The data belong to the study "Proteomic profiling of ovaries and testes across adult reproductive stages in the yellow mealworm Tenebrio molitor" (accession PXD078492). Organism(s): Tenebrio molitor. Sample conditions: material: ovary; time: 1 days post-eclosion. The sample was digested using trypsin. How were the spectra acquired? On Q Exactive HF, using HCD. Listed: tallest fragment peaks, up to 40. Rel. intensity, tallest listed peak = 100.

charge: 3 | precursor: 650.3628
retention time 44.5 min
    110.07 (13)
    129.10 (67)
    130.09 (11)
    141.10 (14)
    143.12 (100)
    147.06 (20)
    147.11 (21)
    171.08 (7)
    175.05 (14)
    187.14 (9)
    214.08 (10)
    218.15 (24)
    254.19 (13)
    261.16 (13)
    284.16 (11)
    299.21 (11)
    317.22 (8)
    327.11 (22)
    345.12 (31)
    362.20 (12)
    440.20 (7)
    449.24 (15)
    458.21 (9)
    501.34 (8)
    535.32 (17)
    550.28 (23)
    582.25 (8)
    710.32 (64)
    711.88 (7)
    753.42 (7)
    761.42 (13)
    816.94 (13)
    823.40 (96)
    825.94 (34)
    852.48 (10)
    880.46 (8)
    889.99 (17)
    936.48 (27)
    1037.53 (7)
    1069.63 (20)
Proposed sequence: [Carbamidomethyl]-LKEVSEHPEKVDALVAK, probability 0.80
Assignments: 147.11 is y1 | 218.15 is y2 | 317.22 is y3 | 501.34 is y5 | 1069.63 is y10 | 535.32 is y10^2 | 711.88 is y13^2 | 761.42 is y14^2 | 825.94 is y15^2 | 889.99 is y16^2 | 299.21 is b2 | 880.46 is b7 | 816.94 is b14^2 | 129.10 is y1-H2O | 130.09 is y1-NH3 | 141.10 is b2-H2O^2 | 143.12 is a1 | 110.07 is immonium H